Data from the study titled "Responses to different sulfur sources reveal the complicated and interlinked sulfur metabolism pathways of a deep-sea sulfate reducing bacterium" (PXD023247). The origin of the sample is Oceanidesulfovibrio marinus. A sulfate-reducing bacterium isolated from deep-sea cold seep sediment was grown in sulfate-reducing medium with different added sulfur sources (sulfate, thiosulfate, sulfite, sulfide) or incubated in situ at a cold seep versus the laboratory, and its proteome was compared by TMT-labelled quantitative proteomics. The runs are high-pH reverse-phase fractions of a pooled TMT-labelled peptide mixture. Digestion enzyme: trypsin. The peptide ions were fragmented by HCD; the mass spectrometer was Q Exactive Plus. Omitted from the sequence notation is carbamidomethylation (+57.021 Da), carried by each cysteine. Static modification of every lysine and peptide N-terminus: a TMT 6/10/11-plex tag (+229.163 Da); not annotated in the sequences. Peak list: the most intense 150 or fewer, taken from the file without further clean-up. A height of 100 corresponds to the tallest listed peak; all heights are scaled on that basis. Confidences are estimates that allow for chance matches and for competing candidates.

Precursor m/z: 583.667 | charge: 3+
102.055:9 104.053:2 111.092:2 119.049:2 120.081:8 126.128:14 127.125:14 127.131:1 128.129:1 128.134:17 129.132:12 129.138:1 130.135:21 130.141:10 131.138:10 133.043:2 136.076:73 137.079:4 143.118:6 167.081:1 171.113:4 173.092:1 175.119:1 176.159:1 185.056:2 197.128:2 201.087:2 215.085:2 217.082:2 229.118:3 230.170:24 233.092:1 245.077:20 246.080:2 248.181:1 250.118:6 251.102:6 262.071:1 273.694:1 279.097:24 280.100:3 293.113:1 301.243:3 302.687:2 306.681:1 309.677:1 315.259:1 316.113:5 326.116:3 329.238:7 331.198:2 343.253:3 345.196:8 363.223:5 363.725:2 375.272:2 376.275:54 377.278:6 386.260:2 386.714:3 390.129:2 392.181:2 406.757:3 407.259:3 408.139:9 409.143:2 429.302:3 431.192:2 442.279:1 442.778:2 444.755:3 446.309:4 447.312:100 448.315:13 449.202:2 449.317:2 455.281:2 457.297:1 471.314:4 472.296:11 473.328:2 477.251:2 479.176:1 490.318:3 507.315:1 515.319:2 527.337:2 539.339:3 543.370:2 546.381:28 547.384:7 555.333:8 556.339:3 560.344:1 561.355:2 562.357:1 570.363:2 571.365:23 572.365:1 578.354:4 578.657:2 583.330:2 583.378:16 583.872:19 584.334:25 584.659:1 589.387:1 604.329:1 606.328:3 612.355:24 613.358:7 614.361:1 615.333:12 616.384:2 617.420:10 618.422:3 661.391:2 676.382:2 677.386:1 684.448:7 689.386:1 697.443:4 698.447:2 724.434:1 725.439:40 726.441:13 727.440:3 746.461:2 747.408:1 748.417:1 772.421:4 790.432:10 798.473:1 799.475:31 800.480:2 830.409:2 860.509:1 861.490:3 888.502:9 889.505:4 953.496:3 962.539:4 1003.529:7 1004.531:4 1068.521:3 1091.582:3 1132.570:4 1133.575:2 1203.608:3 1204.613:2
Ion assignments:
376.275 y1
447.312 y2
546.381 y3
273.694 y3 2+
617.420 y4
746.461 y5
861.490 y6
345.196 b1
555.333 b3
612.355 b4
725.439 b5
888.502 b6
1003.529 b7
1132.570 b8
1203.608 b9
429.302 y2-H2O
527.337 a3
697.443 a5
860.509 a6
143.118 LG-CO internal
171.113 LG internal
173.092 EA-CO internal
201.087 EA internal
217.082 DE-CO internal
245.077 DE internal
251.102 YD-CO internal
279.097 YD internal
316.113 DEA internal
390.129 YDE-H2O internal
392.181 LYD internal
408.139 YDE internal
449.202 GLYD internal
479.176 YDEA internal
102.055 imm(E)
136.076 imm(Y)
230.170 tag ion
126.128 reporter ion
127.125 reporter ion
127.131 reporter ion
128.129 reporter ion
128.134 reporter ion
129.132 reporter ion
129.138 reporter ion
130.135 reporter ion
130.141 reporter ion
131.138 reporter ion
137.079 imm(Y) isotope
246.080 DE internal isotope
280.100 YD internal isotope
377.278 y1 isotope
409.143 YDE internal isotope
448.315 y2 isotope
449.317 y2 2nd isotope
547.384 y3 isotope
556.339 b3 isotope
613.358 b4 isotope
614.361 b4 2nd isotope
618.422 y4 isotope
698.447 a5 isotope
726.441 b5 isotope
727.440 b5 2nd isotope
889.505 b6 isotope
1004.531 b7 isotope
1133.575 b8 isotope
1204.613 b9 isotope
Ranking:
1. DPLGLYDEAVAK | 99%
Mods: only the fixed ones
Formula: C74[13C]8H131N15[15N]2O24
Monoisotopic mass: 1747.9762 Da
Explained intensity: 67%
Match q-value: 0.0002
Precursor neutral mass: 1747.979 Da
Residues whose order the peaks leave open: P2-L3